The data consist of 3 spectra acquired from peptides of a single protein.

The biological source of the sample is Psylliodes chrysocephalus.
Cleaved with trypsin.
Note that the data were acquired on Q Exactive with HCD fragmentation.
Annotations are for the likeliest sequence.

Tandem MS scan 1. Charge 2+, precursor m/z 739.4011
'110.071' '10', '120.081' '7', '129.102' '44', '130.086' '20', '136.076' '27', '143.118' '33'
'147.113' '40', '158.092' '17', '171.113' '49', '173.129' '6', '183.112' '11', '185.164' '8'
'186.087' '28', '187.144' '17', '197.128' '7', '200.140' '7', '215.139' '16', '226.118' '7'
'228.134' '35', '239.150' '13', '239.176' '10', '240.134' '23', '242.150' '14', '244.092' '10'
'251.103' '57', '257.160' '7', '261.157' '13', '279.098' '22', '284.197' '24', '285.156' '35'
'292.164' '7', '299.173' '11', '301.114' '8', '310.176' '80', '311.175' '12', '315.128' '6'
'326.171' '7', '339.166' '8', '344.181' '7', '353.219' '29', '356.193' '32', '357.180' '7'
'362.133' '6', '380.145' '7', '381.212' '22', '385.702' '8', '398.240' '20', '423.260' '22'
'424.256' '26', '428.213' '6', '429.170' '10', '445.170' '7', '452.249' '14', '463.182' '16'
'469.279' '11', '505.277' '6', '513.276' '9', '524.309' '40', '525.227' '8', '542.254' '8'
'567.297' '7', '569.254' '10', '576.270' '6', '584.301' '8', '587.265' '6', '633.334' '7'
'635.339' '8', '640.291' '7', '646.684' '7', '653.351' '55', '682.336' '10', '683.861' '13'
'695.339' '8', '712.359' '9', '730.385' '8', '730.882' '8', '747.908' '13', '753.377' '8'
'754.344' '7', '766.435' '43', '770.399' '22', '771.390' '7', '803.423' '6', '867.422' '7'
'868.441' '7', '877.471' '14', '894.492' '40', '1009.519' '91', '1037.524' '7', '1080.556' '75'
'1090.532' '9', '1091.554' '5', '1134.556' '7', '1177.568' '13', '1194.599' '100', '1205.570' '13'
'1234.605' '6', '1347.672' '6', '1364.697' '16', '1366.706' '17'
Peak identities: y1-H2O at 129.102, y1-NH3 at 130.086, Imm-Y at 136.076, a2 at 143.118, y1 at 147.113, internal-NA-CO at 158.092, b2 at 171.113, internal-NA at 186.087, internal-TI-CO at 187.144, internal-TI-H2O at 197.128, internal-IN-CO at 200.140, internal-TI at 215.139, internal-IN at 228.134, internal-QI at 242.150, internal-DQ at 244.092, b3 at 284.197, internal-GIN at 285.156, y2-H2O at 292.164, internal-INA at 299.173, internal-NAD at 301.114, y2 at 310.176, internal-ADQ at 315.128, internal-IET-H2O at 326.171, internal-IET at 344.181, internal-GINA at 356.193, b4-NH3 at 381.212, b4 at 398.240, y3 at 423.260, internal-ADQI at 428.213, internal-NADQ at 429.170, b5-NH3 at 452.249, b5 at 469.279, y4 at 524.309, b6 at 584.301, y5-H2O at 635.339, y5 at 653.351, b7-NH3 at 695.339, b7 at 712.359, precursor-NH3 2+ at 730.882, y6 at 766.435, y7-NH3 at 877.471, y7 at 894.492, y8 at 1009.519, b10-H2O at 1037.524, y9 at 1080.556, y10-NH3 at 1177.568, y10 at 1194.599, y12-NH3 at 1347.672, y12 at 1364.697
Match: LGINADQIETIYK (0.99)
Further peaks fit a co-eluting peptide: DYTTLQKPTADLVHQMLNK [z=3] - y2 at 261.157, b2 at 279.098, b3 at 380.145, y4 at 505.277, y5 at 633.334, y6 at 770.399, y12 at 1366.706

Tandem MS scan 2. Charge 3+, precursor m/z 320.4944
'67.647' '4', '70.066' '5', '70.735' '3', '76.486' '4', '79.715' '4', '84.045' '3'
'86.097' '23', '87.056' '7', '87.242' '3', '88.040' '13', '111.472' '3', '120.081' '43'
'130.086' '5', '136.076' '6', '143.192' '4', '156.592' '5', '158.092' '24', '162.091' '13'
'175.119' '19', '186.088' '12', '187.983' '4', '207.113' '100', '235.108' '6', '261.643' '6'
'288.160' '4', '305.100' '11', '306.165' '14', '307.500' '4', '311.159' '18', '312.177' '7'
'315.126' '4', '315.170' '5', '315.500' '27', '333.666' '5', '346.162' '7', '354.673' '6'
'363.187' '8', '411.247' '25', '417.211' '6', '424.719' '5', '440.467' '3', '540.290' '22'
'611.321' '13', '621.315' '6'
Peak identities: Imm-E-H2O at 84.045, Imm-N at 87.056, Imm-F at 120.081, y2 2+ at 156.592, y1-NH3 at 158.092, y1 at 175.119, internal-NA at 186.088, a2 at 207.113, b2 at 235.108, y4-H2O 2+ at 261.643, y5 2+ at 306.165, y2 at 312.177, y6-NH3 2+ at 354.673, y6 2+ at 363.187, y3 at 411.247, y4 at 540.290, y5 at 611.321
Match: SFNAEVHR (0.99)

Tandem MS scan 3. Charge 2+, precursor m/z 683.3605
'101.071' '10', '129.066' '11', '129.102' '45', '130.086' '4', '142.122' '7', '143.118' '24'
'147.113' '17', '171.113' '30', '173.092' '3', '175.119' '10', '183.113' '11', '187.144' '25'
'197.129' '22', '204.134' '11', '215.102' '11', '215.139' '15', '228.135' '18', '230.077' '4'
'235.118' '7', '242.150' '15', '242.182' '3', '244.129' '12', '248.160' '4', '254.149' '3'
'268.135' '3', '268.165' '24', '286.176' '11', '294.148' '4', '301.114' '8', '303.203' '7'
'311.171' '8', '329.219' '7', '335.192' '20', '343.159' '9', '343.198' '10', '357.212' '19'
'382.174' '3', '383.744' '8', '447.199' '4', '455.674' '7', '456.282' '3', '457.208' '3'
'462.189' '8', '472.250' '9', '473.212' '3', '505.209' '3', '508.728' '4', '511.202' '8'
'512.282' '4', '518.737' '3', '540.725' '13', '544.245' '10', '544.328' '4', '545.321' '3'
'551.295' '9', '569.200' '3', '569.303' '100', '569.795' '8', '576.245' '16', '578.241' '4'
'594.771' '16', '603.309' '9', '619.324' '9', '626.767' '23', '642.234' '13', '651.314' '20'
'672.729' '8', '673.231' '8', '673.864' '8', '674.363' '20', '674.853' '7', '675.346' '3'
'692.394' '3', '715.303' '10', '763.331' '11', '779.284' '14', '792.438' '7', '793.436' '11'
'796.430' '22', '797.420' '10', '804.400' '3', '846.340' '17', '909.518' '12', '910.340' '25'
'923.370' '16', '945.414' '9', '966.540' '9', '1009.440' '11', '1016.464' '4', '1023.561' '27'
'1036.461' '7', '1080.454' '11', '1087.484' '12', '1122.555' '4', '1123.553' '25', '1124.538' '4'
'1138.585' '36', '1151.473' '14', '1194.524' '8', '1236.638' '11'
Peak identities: a2 at 101.071, b2 at 129.066, y1-H2O at 129.102, y1-NH3 at 130.086, y1 at 147.113, b3 at 228.135, internal-DGG at 230.077, y2 at 248.160, y3 at 335.192, b4 at 343.159, b5-H2O at 382.174, b6 at 457.208, y4 at 472.250, y10 2+ at 512.282, y5-H2O at 551.295, y5 at 569.303, y11 2+ at 569.795, y12 2+ at 619.324, precursor-H2O 2+ at 674.363, precursor-NH3 2+ at 674.853, y7 at 796.430, b9 at 797.420, y8 at 909.518, y9 at 966.540, y10 at 1023.561, y11 at 1138.585
Match: GAVDGGLNIPHSTK (0.99)
Further peaks fit a co-eluting peptide: AVASLC[Carbamidomethyl]C[Carbamidomethyl]GGADVGK [z=2] - b2 at 171.113, y2 at 204.134, b3 at 242.150, y3 at 303.203, y7 at 603.309, y9 at 923.370, y10 at 1036.461, y12 at 1194.524

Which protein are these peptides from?
Large ribosomal subunit protein uL18 (PSYICH_LOCUS7835, A0A9P0G8F7).

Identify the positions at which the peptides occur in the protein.
GAVDGGLNIPHSTK (165-178), SFNAEVHR (189-196), LGINADQIETIYK (229-241).

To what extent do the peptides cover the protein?
They cover 35 of 298 residues (12%).